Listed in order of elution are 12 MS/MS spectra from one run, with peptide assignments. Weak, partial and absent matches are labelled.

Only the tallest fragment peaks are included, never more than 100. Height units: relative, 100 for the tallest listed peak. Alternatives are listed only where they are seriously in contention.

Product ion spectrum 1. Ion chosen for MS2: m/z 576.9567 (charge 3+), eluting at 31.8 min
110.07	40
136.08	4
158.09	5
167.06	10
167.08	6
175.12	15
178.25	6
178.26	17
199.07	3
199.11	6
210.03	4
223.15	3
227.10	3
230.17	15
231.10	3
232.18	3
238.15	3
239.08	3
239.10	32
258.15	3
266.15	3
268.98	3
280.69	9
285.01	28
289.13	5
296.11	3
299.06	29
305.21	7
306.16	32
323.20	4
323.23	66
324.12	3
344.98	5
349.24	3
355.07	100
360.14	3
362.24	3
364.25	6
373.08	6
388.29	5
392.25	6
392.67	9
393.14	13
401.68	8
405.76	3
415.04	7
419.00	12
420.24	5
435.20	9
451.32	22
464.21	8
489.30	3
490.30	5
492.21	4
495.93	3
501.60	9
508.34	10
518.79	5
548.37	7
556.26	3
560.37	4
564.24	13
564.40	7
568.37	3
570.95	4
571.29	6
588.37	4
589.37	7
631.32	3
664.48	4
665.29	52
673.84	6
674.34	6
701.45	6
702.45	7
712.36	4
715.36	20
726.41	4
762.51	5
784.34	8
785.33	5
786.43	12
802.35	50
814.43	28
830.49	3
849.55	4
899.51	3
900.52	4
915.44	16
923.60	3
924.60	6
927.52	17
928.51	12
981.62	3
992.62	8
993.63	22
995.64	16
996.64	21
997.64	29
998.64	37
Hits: {"(tmtpro)-Q(-nh3)DPSVLHTEEMR": "70%", "none of these": "30%"}
Fragment assignments: 175.12 (y1 +R); 306.16 (y2 +M); 435.20 (y3 +E); 564.24 (y4 +E); 665.29 (y5 +T); 802.35 (y6 +H); 401.68 (y6(2+)); 915.44 (y7 +L); 715.36 (b4); 814.43 (b5 +V); 712.36 (b10(2+)); 158.09 (y1-NH3); 289.13 (y2-NH3); 784.34 (y6-H2O); 392.67 (y6-H2O(2+)); 786.43 (a5); 570.95 (p-H2O(3+)); 360.14 (internal-TEE); 110.07 (Imm-H); 305.21 (whole tag); 571.29 (p-H2O(3+)+i)

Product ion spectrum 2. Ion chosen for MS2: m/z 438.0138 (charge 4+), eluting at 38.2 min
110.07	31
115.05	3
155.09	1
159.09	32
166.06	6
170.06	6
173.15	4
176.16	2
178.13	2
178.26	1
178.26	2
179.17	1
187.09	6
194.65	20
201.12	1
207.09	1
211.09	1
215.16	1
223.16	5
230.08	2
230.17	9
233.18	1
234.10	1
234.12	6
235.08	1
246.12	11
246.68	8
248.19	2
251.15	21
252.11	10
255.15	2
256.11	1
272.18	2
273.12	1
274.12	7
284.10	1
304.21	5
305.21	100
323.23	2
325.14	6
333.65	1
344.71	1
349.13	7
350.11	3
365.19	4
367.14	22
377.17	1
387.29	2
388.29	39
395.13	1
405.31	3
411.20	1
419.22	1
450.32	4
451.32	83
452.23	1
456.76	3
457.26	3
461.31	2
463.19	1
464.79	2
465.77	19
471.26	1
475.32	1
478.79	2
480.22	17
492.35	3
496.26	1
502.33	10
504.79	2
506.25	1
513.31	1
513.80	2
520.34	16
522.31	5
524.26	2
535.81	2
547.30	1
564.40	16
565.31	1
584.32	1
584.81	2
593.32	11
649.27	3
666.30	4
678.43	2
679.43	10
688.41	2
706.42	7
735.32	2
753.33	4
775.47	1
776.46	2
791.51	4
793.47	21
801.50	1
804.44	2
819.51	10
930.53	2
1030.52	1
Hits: {"K(tmtpro)SWLHNDLK(tmtpro)": "55%", "(tmtpro)-KSWLHNDLK(tmtpro)": "45%"}
Fragment assignments for the first candidate: 451.32 (y1 +K(tmtpro)); 564.40 (y2 +L); 679.43 (y3 +D); 793.47 (y4 +N); 930.53 (y5 +H); 465.77 (y5(2+)); 522.31 (y6(2+) +L); 520.34 (b2 +K(tmtpro)S); 706.42 (b3 +W); 819.51 (b4 +L); 478.79 (b5(2+) +H); 535.81 (b6(2+) +N); 593.32 (b7(2+) +D); 775.47 (y4-H2O); 776.46 (y4-NH3); 456.76 (y5-H2O(2+)); 457.26 (y5-NH3(2+)); 513.31 (y6-H2O(2+)); 513.80 (y6-NH3(2+)); 502.33 (b2-H2O); 688.41 (b3-H2O); 344.71 (b3-H2O(2+)); 801.50 (b4-H2O); 584.32 (b7-H2O(2+)); 584.81 (b7-NH3(2+)); 405.31 (a1); 492.35 (a2); 678.43 (a3); 791.51 (a4); 223.16 (internal-LH-CO); 230.08 (internal-ND); 246.12 (internal-SW-CO); 251.15 (internal-LH); 252.11 (internal-HN); 256.11 (internal-SW-H2O); 274.12 (internal-SW); 365.19 (internal-LHN); 367.14 (internal-HND); 480.22 (internal-LHND); 524.26 (internal-SWLH); 110.07 (Imm-H); 159.09 (Imm-W); 305.21 (whole tag)

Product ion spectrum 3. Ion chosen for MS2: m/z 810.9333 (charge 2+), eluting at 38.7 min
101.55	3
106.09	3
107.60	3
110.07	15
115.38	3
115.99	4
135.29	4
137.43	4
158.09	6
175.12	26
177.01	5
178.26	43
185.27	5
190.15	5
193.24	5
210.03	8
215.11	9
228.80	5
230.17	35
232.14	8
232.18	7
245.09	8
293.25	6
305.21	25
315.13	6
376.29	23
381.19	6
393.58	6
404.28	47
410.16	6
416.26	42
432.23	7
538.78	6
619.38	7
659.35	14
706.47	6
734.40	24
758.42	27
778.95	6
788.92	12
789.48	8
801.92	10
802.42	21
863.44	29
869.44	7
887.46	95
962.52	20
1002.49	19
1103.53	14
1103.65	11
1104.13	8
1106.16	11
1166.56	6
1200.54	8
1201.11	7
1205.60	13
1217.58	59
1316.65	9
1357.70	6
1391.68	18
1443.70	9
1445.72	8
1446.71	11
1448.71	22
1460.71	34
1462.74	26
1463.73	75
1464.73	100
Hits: {"(tmtpro)-VNTDEVGGEALGR": "75%", "none of these": "25%"}
Fragment assignments: 175.12 (y1 +R); 232.14 (y2 +G); 416.26 (y4 +AL); 659.35 (y7 +GGE); 758.42 (y8 +V); 887.46 (y9 +E); 1002.49 (y10 +D); 1103.53 (y11 +T); 1217.58 (y12 +N); 404.28 (b1 +(tmtpro)-V); 619.38 (b3 +NT); 734.40 (b4 +D); 863.44 (b5 +E); 962.52 (b6 +V); 1205.60 (b9 +GGE); 158.09 (y1-NH3); 215.11 (y2-NH3); 869.44 (y9-H2O); 1200.54 (y12-NH3); 376.29 (a1); 801.92 (p-H2O(2+)); 802.42 (p-NH3(2+)); 315.13 (internal-GGEA); 305.21 (whole tag)

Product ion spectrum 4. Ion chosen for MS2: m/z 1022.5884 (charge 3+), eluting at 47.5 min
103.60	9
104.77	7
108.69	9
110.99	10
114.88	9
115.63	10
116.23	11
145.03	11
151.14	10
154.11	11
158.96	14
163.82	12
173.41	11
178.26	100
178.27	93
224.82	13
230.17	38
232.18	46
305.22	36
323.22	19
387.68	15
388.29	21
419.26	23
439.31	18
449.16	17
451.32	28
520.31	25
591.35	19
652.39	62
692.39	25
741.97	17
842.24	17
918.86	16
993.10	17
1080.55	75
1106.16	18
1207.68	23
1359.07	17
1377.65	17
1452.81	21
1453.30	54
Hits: {"(tmtpro)-NTATIK(tmtpro)WEK(tmtpro)PESDGGSK(tmtpro) as its M+1 isotope": "99%"}
Fragment assignments: 451.32 (y1 +K(tmtpro)); 652.39 (y4 +GGS); 1080.55 (y8); 419.26 (b1 +(tmtpro)-N); 520.31 (b2 +T); 591.35 (b3 +A); 692.39 (b4 +T); 993.10 (b9(2+)); 1106.16 (b11(2+) +PE); 305.22 (whole tag)

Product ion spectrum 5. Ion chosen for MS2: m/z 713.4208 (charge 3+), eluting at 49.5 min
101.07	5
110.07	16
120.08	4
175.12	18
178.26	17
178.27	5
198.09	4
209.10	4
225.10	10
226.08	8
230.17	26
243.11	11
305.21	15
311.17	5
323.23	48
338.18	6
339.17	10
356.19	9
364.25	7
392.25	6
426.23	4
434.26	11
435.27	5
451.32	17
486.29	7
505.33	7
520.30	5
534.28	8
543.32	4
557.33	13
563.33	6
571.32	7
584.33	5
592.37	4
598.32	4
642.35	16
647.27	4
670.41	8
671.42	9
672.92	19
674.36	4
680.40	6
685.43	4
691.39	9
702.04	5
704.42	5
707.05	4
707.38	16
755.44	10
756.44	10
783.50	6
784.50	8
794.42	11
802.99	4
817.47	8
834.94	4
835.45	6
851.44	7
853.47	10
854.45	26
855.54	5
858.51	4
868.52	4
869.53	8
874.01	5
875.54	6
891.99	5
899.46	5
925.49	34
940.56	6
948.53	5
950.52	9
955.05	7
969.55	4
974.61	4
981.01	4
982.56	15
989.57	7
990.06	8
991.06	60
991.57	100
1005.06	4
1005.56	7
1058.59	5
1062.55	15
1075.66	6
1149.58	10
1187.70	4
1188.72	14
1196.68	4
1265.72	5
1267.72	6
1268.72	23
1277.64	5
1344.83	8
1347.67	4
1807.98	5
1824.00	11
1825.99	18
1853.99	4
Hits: {"(tmtpro)-SLSSDGVLTVNGPRK(tmtpro)": "90%"}
Fragment assignments: 451.32 (y1 +K(tmtpro)); 875.54 (y5); 974.61 (y6 +V); 1075.66 (y7 +T); 1344.83 (y10 +GVL); 672.92 (y10(2+)); 817.47 (y13(2+) +SSD); 874.01 (y14(2+) +L); 392.25 (b1 +(tmtpro)-S); 505.33 (b2 +L); 592.37 (b3 +S); 794.42 (b5 +SD); 851.44 (b6 +G); 950.52 (b7 +V); 858.51 (y5-NH3); 364.25 (a1); 305.21 (whole tag)

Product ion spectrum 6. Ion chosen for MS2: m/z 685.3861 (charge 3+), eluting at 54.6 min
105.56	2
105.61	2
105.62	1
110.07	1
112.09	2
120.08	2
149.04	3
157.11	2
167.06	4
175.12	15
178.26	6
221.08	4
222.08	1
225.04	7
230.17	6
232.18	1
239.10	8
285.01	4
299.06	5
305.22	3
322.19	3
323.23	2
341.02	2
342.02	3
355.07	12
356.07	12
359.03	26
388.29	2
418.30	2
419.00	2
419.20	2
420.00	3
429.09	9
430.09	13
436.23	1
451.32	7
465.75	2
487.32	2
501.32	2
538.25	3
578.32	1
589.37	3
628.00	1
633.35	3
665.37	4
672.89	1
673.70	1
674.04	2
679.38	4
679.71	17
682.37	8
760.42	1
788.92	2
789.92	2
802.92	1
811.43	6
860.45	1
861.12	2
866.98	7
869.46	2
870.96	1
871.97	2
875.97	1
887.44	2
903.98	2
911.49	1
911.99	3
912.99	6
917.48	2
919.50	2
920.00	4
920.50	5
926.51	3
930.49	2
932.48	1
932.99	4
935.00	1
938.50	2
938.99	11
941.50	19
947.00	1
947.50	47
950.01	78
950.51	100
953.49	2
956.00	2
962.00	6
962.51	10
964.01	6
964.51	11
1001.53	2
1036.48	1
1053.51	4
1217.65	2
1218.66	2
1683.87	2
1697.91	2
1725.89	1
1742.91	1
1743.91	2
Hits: {"(tmtpro)-LK(tmtpro)ENQEFVNFR + a sodium ion in place of a proton (+21.982 Da) (site open)": "40%", "none of these": "60%"}
Fragment assignments: 175.12 (y1 +R); 322.19 (y2 +F); 436.23 (y3 +N); 682.37 (y5 +FV); 1053.51 (y8 +NQE); 418.30 (b1 +(tmtpro)-L); 501.32 (b3(2+) +K(tmtpro)E(na)); 760.42 (b7(2+)); 866.98 (b9(2+) +VN); 157.11 (y1-H2O); 419.20 (y3-NH3); 1036.48 (y8-NH3); 679.38 (p-H2O(3+)); 679.71 (p-NH3(3+)); 112.09 (Imm-R-NH3); 120.08 (Imm-F); 305.22 (whole tag)

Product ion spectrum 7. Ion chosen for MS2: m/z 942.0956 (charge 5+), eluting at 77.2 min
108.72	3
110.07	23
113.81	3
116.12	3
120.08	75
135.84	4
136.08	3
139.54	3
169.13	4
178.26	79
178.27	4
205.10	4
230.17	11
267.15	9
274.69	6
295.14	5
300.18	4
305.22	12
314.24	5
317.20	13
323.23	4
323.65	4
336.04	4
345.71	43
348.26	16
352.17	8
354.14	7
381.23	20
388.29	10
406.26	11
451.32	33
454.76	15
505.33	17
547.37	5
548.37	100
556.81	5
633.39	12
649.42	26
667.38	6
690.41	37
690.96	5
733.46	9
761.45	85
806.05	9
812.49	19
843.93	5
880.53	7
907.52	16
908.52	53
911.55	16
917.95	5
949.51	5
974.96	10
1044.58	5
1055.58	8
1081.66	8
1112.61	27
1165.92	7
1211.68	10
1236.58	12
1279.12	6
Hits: {"(tmtpro)-TVQGAFFGVPVYK(tmtpro)DHENC(cam)ISGEDITHN(deam)GIVYTPK(tmtpro)": "85%", "none of these": "15%"}
Fragment assignments: 451.32 (y1 +K(tmtpro)); 548.37 (y2 +P); 274.69 (y2(2+)); 649.42 (y3 +T); 812.49 (y4 +Y); 911.55 (y5 +V); 1081.66 (y7 +GI); 667.38 (y9(2+) +HN(deam)); 1165.92 (y25(3+)); 406.26 (b1 +(tmtpro)-T); 505.33 (b2 +V); 633.39 (b3 +Q); 690.41 (b4 +G); 761.45 (b5 +A); 908.52 (b6 +F); 1055.58 (b7 +F); 1112.61 (b8 +G); 1211.68 (b9 +V); 733.46 (a5); 880.53 (a6); 205.10 (internal-FG); 267.15 (internal-FF-CO); 295.14 (internal-FF); 352.17 (internal-FFG); 354.14 (internal-THN(deam)); 907.52 (internal-PVYK(tmtpro)D); 1044.58 (internal-PVYK(tmtpro)DH); 110.07 (Imm-H); 120.08 (Imm-F); 136.08 (Imm-Y); 305.22 (whole tag)

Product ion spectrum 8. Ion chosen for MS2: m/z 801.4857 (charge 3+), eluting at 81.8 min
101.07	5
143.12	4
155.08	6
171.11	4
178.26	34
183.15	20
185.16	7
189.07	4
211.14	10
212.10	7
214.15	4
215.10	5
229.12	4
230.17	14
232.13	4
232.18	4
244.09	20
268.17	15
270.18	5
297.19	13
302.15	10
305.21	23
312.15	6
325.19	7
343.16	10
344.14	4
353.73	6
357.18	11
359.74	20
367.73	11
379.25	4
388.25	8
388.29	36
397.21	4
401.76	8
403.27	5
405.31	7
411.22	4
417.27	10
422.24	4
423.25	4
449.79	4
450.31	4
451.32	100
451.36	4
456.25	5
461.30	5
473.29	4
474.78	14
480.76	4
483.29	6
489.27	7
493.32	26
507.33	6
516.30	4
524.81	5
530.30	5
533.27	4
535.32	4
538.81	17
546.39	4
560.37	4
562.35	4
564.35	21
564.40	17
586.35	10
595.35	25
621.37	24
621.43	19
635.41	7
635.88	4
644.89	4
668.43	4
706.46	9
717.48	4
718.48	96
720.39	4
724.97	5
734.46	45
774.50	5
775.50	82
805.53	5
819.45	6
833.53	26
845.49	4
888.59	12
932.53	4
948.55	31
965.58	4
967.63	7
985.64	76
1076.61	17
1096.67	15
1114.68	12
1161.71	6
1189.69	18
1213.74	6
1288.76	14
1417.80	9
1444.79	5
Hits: {"K(tmtpro)MGLVDQLVEPLGPGIK(tmtpro)": "99%"}
Fragment assignments: 451.32 (y1 +K(tmtpro)); 564.40 (y2 +I); 621.43 (y3 +G); 718.48 (y4 +P); 359.74 (y4(2+)); 775.50 (y5 +G); 388.25 (y5(2+)); 888.59 (y6 +L); 985.64 (y7 +P); 493.32 (y7(2+)); 1114.68 (y8 +E); 1213.74 (y9 +V); 564.35 (b2 +K(tmtpro)M); 621.37 (b3 +G); 734.46 (b4 +L); 367.73 (b4(2+)); 833.53 (b5 +V); 417.27 (b5(2+)); 948.55 (b6 +D); 474.78 (b6(2+)); 1076.61 (b7 +Q); 538.81 (b7(2+)); 1189.69 (b8 +L); 595.35 (b8(2+)); 1288.76 (b9 +V); 644.89 (b9(2+)); 1417.80 (b10 +E); 546.39 (y2-H2O); 1096.67 (y8-H2O); 530.30 (b7-NH3(2+)); 586.35 (b8-H2O(2+)); 635.88 (b9-H2O(2+)); 405.31 (a1); 706.46 (a4); 805.53 (a5); 1161.71 (a8); 143.12 (internal-GL-CO); 155.08 (internal-GP); 171.11 (internal-GL); 183.15 (internal-PL-CO); 189.07 (internal-MG); 211.14 (internal-PL); 212.10 (internal-GPG); 215.10 (internal-VD); 229.12 (internal-VE); 244.09 (internal-DQ); 268.17 (internal-PLG); 270.18 (internal-GLV); 302.15 (internal-MGL); 325.19 (internal-LGPG); 343.16 (internal-VDQ); 357.18 (internal-DQL); 397.21 (internal-EPLG); 422.24 (internal-PLGPG); 456.25 (internal-LVDQ); 535.32 (internal-PLGPGI); 101.07 (Imm-Q); 305.21 (whole tag)

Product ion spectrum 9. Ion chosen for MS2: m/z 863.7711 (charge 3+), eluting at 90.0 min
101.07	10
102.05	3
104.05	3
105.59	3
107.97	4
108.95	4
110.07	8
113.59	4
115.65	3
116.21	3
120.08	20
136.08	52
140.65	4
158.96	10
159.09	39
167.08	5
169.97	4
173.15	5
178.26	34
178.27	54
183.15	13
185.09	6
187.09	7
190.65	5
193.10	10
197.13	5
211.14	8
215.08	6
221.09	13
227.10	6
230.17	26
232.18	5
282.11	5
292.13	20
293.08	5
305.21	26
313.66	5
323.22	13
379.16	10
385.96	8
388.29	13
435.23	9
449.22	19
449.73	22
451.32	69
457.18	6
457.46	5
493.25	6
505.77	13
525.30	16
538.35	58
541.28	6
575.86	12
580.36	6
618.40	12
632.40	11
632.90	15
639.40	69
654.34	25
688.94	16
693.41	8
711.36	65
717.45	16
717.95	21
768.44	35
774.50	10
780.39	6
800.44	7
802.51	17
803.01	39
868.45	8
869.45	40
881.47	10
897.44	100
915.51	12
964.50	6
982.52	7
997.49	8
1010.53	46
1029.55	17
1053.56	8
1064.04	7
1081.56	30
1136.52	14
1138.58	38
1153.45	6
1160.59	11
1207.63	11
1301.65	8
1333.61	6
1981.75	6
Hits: {"(tmtpro)-GYEGWLAGYQMNFETSK(tmtpro)": "99%"}
Fragment assignments: 451.32 (y1 +K(tmtpro)); 538.35 (y2 +S); 639.40 (y3 +T); 768.44 (y4 +E); 915.51 (y5 +F); 1029.55 (y6 +N); 1160.59 (y7 +M); 525.30 (b2 +(tmtpro)-GY); 654.34 (b3 +E); 711.36 (b4 +G); 897.44 (b5 +W); 1010.53 (b6 +L); 1081.56 (b7 +A); 1138.58 (b8 +G); 1301.65 (b9 +Y); 869.45 (a5); 193.10 (internal-GY-CO); 221.09 (internal-GY); 292.13 (internal-YQ); 101.07 (Imm-Q); 102.05 (Imm-E); 104.05 (Imm-M); 120.08 (Imm-F); 136.08 (Imm-Y); 159.09 (Imm-W); 305.21 (whole tag)

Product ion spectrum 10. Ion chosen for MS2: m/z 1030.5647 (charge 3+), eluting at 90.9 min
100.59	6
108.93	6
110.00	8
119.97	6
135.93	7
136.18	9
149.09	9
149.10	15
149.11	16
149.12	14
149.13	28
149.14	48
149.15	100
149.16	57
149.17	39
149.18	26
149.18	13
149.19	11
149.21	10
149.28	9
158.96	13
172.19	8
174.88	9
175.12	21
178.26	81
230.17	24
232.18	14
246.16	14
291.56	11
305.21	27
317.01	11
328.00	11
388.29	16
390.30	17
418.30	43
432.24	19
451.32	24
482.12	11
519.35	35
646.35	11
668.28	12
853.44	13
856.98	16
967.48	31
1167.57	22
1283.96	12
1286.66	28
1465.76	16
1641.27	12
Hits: {"(tmtpro)-LTPSQEAMVDK(tmtpro)LAENAHNVWAR as its M+1 isotope": "90%"}
Fragment assignments: 175.12 (y1 +R); 246.16 (y2 +A); 432.24 (y3 +W); 853.44 (y7); 967.48 (y8 +N); 1167.57 (y10 +AE); 856.98 (y12(2+) +K(tmtpro)L); 418.30 (b1 +(tmtpro)-L); 519.35 (b2 +T); 390.30 (a1); 305.21 (whole tag)

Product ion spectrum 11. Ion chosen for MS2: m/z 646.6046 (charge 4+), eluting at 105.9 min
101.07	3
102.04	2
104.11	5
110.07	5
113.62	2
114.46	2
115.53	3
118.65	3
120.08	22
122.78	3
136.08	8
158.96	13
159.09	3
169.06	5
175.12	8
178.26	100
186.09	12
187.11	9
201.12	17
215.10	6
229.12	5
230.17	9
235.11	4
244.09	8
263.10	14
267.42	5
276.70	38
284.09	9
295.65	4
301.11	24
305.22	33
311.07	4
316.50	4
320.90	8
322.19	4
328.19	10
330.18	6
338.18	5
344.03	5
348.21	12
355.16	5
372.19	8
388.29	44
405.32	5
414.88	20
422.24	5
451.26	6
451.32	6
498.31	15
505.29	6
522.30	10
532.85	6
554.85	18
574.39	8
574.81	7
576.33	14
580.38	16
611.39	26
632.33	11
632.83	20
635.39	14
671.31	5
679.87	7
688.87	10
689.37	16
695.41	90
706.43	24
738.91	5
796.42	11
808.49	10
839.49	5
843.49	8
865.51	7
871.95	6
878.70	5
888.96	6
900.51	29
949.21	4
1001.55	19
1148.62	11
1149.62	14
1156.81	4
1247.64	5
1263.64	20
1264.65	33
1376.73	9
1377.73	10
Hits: {"K(tmtpro)FDLGQDVIDFTGHALALYR": "99%"}
Fragment assignments: 175.12 (y1 +R); 338.18 (y2 +Y); 451.26 (y3 +L); 522.30 (y4 +A); 635.39 (y5 +L); 706.43 (y6 +A); 843.49 (y7 +H); 422.24 (y7(2+)); 900.51 (y8 +G); 1001.55 (y9 +T); 1148.62 (y10 +F); 574.81 (y10(2+)); 1263.64 (y11 +D); 632.33 (y11(2+)); 1376.73 (y12 +I); 688.87 (y12(2+)); 580.38 (b2 +K(tmtpro)F); 695.41 (b3 +D); 348.21 (b3(2+)); 808.49 (b4 +L); 865.51 (b5 +G); 679.87 (y12-H2O(2+)); 405.32 (a1); 301.11 (internal-GQD); 322.19 (internal-HAL); 328.19 (internal-DVI); 101.07 (Imm-Q); 110.07 (Imm-H); 120.08 (Imm-F); 136.08 (Imm-Y); 305.22 (whole tag); 689.37 (y12(2+)+i); 1149.62 (y10+i); 1377.73 (y12+i)

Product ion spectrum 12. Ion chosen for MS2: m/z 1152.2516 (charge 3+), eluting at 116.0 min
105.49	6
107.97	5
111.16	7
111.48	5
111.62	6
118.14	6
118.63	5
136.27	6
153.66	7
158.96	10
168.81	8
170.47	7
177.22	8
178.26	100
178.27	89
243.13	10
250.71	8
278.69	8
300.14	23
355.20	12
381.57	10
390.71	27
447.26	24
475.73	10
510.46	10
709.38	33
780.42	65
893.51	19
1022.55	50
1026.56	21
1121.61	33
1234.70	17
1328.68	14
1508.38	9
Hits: {"(tmtpro)-FQEAELLVDSSLEYYSFYDDRQK(tmtpro) as its M+1 isotope": "45%", "(tmtpro)-EAFLGAEVLPFIC(cam)SAEQSASEPERQQTR": "15%", "(tmtpro)-FQEALELVDSSLEYYSFYDDRQK(tmtpro) as its M+1 isotope": "10%", "none of these": "30%"}
Fragment assignments for the first candidate: 709.38 (b3 +(tmtpro)-FQE); 780.42 (b4 +A); 1022.55 (b6 +EL); 1234.70 (b8 +LV); 1328.68 (y19-H2O(2+))

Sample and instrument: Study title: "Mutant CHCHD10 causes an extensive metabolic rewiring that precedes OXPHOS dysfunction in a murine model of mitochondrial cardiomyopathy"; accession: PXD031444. The sample analysed here came from Mus musculus. The sample: material: heart. Protease used: trypsin. Acquisition: HCD on Orbitrap Fusion Lumos.